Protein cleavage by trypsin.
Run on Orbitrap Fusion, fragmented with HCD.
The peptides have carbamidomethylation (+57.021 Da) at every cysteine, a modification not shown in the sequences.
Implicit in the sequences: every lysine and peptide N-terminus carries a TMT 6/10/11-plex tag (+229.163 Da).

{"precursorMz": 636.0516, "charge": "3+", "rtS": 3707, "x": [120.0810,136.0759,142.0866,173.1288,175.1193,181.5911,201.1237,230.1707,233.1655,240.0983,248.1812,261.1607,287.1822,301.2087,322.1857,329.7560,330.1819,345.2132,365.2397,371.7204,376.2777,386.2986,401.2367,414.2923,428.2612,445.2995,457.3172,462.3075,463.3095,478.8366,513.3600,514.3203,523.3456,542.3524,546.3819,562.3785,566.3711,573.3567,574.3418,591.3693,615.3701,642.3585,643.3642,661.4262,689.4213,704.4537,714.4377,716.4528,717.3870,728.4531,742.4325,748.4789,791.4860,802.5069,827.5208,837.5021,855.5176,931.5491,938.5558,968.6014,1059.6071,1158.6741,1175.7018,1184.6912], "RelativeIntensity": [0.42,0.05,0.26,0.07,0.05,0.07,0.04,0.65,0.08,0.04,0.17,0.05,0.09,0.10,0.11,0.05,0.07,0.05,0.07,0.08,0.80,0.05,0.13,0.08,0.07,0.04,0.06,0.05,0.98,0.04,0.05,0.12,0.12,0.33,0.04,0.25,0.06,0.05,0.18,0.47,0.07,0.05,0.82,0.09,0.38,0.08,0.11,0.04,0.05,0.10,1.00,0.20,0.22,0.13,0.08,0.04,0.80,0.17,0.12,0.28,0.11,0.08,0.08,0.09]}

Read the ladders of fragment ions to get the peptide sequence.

The 3+ precursor at m/z 636.0516 corresponds to a neutral mass of 1905.133 Da.

y series, C-terminal residue first, counted from water plus a proton (19.018):
y1 376.2777: +357.2599 = K(+229.16)
y2 463.3095: +87.0318 = S
y3 591.3693: +128.0598 = Q
y4 704.4537: +113.0844 = L/I
y5 791.4860: +87.0323 = S
y6 938.5558: +147.0698 = F
Final y -> MH+: 967.58 = a gap, not read here

Beginning at a proton (1.007), read the b ions from the N-terminus:
b2 401.2367: +400.2294 = a gap (could be G + N, after taking off the terminal +229.16, in either order)
b3 514.3203: +113.0836 = L/I
b4 643.3642: +129.0439 = E
b5 742.4325: +99.0683 = V
b6 855.5176: +113.0851 = L/I
b7 968.6014: +113.0838 = L/I

Result: <gap 400.2294>LEVLLFSLQSK, incomplete where a mass is shown. Read L as L or I.

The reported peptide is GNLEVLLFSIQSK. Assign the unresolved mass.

[TMT6plex]-GN accounts for the 400.2294 gap (calc. 400.227).
Peptide mass: 1905.134 Da (calculated).

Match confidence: 99%
Marked peaks: 376.2777 -> y1; 463.3095 -> y2; 591.3693 -> y3; 704.4537 -> y4; 791.4860 -> y5; 938.5558 -> y6; 401.2367 -> b2; 514.3203 -> b3; 643.3642 -> b4; 742.4325 -> b5; 855.5176 -> b6; 968.6014 -> b7; 445.2995 -> y2-H2O; 573.3567 -> y3-H2O; 574.3418 -> y3-NH3; 287.1822 -> y3-H2O++; 837.5021 -> b6-H2O; 1184.6912 -> b9-H2O; 615.3701 -> a4; 714.4377 -> a5; 827.5208 -> a6; 173.1288 -> int. SI-CO; 201.1237 -> int. SI; 233.1655 -> int. LF-CO; 261.1607 -> int. LF; 120.0810 -> immonium F; 230.1707 -> whole tag